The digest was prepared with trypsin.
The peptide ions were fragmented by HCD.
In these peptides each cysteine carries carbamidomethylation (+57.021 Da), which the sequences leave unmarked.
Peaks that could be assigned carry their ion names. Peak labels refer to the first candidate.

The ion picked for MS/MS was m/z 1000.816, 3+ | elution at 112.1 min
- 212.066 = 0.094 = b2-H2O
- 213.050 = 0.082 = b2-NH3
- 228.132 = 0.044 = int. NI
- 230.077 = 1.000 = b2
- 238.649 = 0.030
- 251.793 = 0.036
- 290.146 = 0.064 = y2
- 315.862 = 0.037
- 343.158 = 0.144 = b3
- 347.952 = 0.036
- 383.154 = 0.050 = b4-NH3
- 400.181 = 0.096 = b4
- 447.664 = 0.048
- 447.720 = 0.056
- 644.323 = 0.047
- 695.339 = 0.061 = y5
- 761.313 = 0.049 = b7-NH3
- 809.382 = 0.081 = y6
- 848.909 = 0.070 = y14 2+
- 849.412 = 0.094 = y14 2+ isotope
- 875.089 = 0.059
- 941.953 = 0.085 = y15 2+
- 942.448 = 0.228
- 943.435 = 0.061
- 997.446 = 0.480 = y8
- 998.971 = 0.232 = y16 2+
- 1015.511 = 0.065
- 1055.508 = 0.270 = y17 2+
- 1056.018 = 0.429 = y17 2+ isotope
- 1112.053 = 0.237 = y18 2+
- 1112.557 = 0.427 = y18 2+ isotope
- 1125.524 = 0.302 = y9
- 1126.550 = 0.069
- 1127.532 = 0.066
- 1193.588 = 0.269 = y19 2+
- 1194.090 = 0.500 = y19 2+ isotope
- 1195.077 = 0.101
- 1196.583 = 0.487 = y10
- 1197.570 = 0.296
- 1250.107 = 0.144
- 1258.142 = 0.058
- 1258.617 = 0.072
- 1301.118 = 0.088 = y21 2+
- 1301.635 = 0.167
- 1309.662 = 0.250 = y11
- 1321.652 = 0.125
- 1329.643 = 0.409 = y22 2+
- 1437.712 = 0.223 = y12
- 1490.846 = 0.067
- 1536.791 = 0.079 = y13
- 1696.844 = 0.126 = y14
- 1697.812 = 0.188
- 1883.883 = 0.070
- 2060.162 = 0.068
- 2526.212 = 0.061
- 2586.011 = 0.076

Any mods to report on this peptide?
No, none.

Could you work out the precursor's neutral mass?
2999.426 Da, calculated as (m/z − 1.00728) × 3.

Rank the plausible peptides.
DNIGSQYLLNWCVQIAKGMNYLEDR, 0.99

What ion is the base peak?
m/z 230.077, ion b2, the first 2 residues (DN), charge 1+.

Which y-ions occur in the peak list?
y2, y5, y6, y8, y9, y10, y11, y12, y13, y14, y15, y16, y17, y18, y19, y21 and y22.

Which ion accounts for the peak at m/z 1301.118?
The peak at m/z 1301.118 is y21 2+: the last 21 residues (SQYLLNWCVQIAKGMNYLEDR), charge 2+.